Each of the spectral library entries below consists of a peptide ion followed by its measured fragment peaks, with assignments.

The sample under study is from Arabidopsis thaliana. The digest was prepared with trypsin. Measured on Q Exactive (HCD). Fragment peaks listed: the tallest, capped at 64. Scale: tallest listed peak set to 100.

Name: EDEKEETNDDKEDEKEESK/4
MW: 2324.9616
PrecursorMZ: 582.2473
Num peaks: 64
181.061 10
195.113 9
199.071 13
199.169 9
216.134 9 y2-H2O
217.082 10 a2
227.066 24 b2-H2O
234.145 65 y2
240.134 29
310.666 9 y5(2+)
345.177 10 y3-H2O
366.182 100 y6-H2O(2+)
369.179 11
375.188 56 y6(2+)
412.858 17 y10(3+)
451.201 9 y11(3+)
474.221 11 y4-H2O
484.205 12 b4-H2O
488.199 9 b8(2+)
489.544 9
489.876 11
492.230 28 y4
497.221 9 y8(2+)
498.224 9
517.226 12
523.230 10
524.715 9
561.270 14 y9(2+)
568.989 9
569.235 10
573.240 15
573.490 33
573.739 28
577.746 60 prec-H2O(4+)
577.995 81 prec-NH3(4+)
595.236 17
603.243 11
613.247 29 b5-H2O
618.784 25 y10(2+)
651.956 11
667.283 11
667.781 11 y11-NH3(2+)
676.296 32 y11(2+)
688.968 13
692.279 10
694.969 9
714.286 9
724.282 10
724.806 20 y12-NH3(2+)
727.298 9 b18(3+)
733.315 32 y12(2+)
733.813 42 y12(2+) 13C
742.289 35 b6-H2O
771.299 9
771.794 13
780.303 31 b13-H2O(2+)
780.800 43 b13-NH3(2+)
783.842 10 y13(2+)
784.336 15
789.307 12 b13(2+)
825.325 12
843.334 9 b7-H2O
864.394 12 y7
993.439 11 y8
Confidence: 99%